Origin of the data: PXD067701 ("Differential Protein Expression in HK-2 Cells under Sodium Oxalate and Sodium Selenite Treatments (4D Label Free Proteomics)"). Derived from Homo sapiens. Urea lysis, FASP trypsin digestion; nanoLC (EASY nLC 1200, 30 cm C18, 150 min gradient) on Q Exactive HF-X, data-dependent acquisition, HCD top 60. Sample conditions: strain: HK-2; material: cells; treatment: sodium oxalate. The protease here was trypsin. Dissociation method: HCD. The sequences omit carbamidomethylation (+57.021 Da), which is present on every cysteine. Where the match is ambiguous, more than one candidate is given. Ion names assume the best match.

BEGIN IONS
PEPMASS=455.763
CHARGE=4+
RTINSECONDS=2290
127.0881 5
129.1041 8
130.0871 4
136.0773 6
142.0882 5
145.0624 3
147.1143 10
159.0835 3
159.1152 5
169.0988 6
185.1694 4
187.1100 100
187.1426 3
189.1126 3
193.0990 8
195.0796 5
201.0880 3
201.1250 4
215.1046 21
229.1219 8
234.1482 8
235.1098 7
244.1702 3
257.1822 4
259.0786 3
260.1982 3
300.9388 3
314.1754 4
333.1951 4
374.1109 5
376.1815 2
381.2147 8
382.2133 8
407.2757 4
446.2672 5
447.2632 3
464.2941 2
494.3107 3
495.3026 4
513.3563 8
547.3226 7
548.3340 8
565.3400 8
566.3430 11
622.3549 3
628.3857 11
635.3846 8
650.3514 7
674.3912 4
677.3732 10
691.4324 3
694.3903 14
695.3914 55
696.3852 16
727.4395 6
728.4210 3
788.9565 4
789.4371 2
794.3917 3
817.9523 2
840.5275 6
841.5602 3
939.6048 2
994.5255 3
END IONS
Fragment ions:
| m/z | ion |
|---|---|
| 129.10 | y1-H2O |
| 130.09 | y1-NH3 |
| 147.11 | y1 |
| 159.12 | a2 |
| 169.10 | b2-H2O |
| 187.11 | b2 |
| 244.17 | y2 |
| 257.18 | y4^2+ |
| 513.36 | y4 |
| 628.39 | y5 |
| 788.96 | y14^2+ |
| 840.53 | y7 |
| 939.60 | y8 |
Match: VSGGTDNHLVLVDLRPK, probability 99%
Modified residues: none; Chemical formula: C79H134N24O25; Calculated monoisotopic mass: 1818.9952 Da; Explained intensity: 34%; Cleavages seen: 8 of 16; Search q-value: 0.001; Source protein: Serine hydroxymethyltransferase, mitochondrial (SHMT2, P34897); Position in protein: 373-389; Protein's organism: Homo sapiens; Precursor neutral mass: 1819.023 Da